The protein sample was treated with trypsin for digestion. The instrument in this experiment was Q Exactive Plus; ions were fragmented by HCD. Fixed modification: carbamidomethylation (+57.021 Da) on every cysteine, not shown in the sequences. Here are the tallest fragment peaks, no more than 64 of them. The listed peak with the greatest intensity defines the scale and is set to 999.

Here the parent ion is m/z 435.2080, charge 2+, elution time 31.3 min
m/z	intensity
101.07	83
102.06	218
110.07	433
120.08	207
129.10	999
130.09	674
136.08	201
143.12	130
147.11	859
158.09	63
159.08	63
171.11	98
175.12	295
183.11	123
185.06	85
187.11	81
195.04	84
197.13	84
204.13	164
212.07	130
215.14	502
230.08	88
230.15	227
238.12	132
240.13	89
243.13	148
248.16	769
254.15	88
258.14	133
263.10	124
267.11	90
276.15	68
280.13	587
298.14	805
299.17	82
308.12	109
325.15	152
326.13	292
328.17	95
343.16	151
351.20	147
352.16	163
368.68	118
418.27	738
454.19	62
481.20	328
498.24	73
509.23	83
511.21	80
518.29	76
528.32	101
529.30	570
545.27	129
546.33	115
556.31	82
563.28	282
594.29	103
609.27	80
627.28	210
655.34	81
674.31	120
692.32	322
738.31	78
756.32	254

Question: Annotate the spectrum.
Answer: 147.11 y1+ +K, 351.20 y3+ +GF, 498.24 y4+ +M[+15.9949], 627.28 y5+ +E, 756.32 y6+ +E, 243.13 b2+ +LE, 129.10 y1-H2O+, 130.09 y1-NH3+, 563.28 y5-CH4SO+, 609.27 y5-H2O+, 692.32 y6-CH4SO+, 738.31 y6-H2O+, 215.14 a2+, 102.06 Imm-E, 120.08 Imm-F

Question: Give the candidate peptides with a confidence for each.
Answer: LEEM[+15.9949]GFK
ID confidence: high, 85%
Also possible: something unlisted [very low, 15%]

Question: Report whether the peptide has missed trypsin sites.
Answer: Missed cleavages: none.

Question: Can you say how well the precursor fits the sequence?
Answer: m/z calculated: 435.2073. Resulting error: +1.6 ppm.